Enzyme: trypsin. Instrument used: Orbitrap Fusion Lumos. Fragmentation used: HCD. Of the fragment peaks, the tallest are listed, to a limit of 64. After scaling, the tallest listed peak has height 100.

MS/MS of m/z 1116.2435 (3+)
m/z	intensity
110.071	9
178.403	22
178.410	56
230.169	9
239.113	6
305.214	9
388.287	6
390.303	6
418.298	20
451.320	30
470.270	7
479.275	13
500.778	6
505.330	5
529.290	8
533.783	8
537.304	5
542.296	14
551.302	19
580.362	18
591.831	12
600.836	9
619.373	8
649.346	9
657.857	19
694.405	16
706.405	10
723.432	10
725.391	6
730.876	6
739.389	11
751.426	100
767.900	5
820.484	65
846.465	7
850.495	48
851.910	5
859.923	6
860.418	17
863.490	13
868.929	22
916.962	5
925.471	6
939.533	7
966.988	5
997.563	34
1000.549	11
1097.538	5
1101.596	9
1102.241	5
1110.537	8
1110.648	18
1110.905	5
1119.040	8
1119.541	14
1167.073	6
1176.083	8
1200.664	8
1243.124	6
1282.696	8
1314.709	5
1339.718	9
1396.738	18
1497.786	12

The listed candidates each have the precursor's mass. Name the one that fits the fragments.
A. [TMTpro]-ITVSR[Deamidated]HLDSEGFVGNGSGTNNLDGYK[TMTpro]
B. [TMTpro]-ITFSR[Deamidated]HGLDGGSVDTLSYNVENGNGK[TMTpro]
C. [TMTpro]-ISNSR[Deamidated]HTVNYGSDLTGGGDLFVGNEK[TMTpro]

Chosen: C ([TMTpro]-ISNSR[Deamidated]HTVNYGSDLTGGGDLFVGNEK[TMTpro]). The number of matched b and y ions is 4 for A, 2 for B and 29 for C.

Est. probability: 0.90
Annotated peaks: y4 = 751.43, y5 = 850.50, y6 = 997.56, y1 = 451.32, b13^2 = 868.93, b1 = 418.30, b7^2 = 551.30, b9^2 = 657.86, y11 = 1396.74, y7 = 1110.65, y2 = 580.36, b13-NH3^2 = 860.42, y3 = 694.41, b7-H2O^2 = 542.30, b19^2 M+1 = 1119.54, b5 = 863.49, y12 = 1497.79, b8-H2O^2 = 591.83, b6 = 1000.55, b10^2 = 739.39, b4 = 706.41, y10 = 1339.72, b8^2 = 600.84, b9-NH3^2 = 649.35, tag ion = 305.21, immonium H = 110.07, b7 = 1101.60, b19^2 = 1119.04, b3 = 619.37, y9 = 1282.70, b8 = 1200.66, b19-NH3^2 = 1110.54, b5-NH3 = 846.47, b10-NH3^2 = 730.88, b13-H2O^2 = 859.92, a1 = 390.30, internal HT = 239.11, b6^2 = 500.78, b14^2 = 925.47, b20-NH3^2 = 1167.07, b9 = 1314.71, b14-NH3^2 = 916.96, b2 = 505.33, b15-H2O^2 = 966.99, b11^2 = 767.90